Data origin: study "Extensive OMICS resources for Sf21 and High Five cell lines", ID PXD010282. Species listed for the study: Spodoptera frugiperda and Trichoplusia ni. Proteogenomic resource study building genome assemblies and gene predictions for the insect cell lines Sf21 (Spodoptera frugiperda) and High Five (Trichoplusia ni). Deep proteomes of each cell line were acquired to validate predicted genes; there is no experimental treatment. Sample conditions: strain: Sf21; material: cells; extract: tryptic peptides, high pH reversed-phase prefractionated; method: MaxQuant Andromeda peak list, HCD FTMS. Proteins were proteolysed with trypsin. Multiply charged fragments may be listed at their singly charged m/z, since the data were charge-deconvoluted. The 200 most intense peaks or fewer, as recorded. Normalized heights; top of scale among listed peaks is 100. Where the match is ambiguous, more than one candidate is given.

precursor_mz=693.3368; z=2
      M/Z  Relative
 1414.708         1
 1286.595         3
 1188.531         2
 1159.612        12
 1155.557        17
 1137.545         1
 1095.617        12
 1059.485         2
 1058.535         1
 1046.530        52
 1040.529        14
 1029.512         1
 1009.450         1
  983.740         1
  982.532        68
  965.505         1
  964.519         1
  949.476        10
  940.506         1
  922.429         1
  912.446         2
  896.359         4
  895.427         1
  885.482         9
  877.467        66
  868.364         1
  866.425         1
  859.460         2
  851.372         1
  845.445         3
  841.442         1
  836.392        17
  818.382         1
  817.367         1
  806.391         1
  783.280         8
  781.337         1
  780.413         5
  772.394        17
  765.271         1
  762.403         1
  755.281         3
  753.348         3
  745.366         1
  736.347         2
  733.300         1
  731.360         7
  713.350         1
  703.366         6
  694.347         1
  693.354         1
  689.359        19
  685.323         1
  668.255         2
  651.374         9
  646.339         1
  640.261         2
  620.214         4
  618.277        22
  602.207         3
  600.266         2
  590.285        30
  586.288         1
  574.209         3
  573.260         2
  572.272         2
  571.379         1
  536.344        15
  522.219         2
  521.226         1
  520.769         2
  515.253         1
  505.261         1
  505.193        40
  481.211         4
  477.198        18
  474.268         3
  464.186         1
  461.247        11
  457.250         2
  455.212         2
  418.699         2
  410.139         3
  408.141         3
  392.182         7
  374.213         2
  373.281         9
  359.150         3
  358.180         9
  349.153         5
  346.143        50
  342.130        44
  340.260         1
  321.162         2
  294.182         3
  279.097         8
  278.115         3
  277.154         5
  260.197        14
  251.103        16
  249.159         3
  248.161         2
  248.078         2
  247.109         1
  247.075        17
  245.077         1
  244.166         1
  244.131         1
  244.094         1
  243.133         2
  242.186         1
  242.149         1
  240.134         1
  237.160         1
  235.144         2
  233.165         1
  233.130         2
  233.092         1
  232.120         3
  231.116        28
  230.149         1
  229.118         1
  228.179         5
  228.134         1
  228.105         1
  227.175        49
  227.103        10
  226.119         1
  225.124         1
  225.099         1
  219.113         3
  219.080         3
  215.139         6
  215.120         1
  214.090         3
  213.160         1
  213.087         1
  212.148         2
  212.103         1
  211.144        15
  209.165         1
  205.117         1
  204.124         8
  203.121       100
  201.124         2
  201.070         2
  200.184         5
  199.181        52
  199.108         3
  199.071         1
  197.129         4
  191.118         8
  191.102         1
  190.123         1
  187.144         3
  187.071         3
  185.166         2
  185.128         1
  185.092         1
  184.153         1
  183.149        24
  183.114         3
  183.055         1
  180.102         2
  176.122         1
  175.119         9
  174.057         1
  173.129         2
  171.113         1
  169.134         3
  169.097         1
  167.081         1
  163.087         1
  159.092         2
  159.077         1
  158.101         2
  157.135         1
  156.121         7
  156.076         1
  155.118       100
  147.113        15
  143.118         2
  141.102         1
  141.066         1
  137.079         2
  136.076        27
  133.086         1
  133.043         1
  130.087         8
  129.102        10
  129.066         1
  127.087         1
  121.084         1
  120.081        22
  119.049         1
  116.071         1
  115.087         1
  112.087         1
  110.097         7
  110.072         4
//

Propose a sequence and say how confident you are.
VMDYPEDYILK [99%]

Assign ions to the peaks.
y1-H2O at 129.102, y1-NH3 at 130.087, immonium Y at 136.076, immonium Y isotope at 137.079, y1 at 147.113, a2 at 203.121, a2 isotope at 204.124, b2 at 231.116, b2 isotope at 232.120, y2-H2O at 242.186, y2 at 260.197, internal-PED at 342.130, b3 at 346.143, y3 at 373.281, internal-DYI at 392.182, internal-EDY at 408.141, internal-MDY at 410.139, internal-DYPE at 505.193, y8 2+ at 520.769, internal-EDYI at 521.226, y4 at 536.344, internal-PEDYI at 618.277, y5 at 651.374, internal-PEDYIL at 731.360, y6-H2O at 762.403, y6 at 780.413, y7-H2O at 859.460, y7 at 877.467, y8 at 1040.529, y9-H2O at 1137.545, y9 at 1155.557, y10 at 1286.595

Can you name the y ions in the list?
y1, y2, y3, y4, y5, y6, y7, y8, y9 and y10.

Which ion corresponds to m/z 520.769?
The peak at m/z 520.769 is y8 2+: the last 8 residues (YPEDYILK), charge 2+.